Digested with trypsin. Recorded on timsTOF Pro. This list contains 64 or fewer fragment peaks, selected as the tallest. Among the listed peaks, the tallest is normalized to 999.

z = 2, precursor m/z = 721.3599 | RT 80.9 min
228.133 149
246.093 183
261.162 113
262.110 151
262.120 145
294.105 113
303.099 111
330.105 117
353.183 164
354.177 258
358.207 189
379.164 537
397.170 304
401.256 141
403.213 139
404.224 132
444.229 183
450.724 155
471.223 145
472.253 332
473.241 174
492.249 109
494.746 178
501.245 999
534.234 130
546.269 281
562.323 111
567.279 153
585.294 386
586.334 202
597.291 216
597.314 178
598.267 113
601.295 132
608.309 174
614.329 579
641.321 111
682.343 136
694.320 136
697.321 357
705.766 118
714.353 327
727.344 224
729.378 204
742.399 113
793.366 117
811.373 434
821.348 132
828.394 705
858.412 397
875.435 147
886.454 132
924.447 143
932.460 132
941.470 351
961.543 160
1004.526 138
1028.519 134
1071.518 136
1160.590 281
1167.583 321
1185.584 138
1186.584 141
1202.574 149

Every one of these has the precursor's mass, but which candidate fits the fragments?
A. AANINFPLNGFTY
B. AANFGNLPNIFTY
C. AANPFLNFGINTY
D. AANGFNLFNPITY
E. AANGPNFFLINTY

Candidate C, AANPFLNFGINTY.

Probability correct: 0.99
Explained peaks:
internal-LN	228.133
internal-NF	262.120
b4	354.177
y3-H2O	379.164
y3	397.170
internal-NPFL	472.253
y4-H2O	492.249
b5	501.245
y5	567.279
a6	586.334
b6	614.329
y6-NH3	697.321
y6	714.353
y7	828.394
b8-NH3	858.412
b8	875.435
y8-NH3	924.447
b9	932.460
y8	941.470
b10-NH3	1028.519
y9-NH3	1071.518
y10-H2O	1167.583
y10	1185.584
y10 M+1	1186.584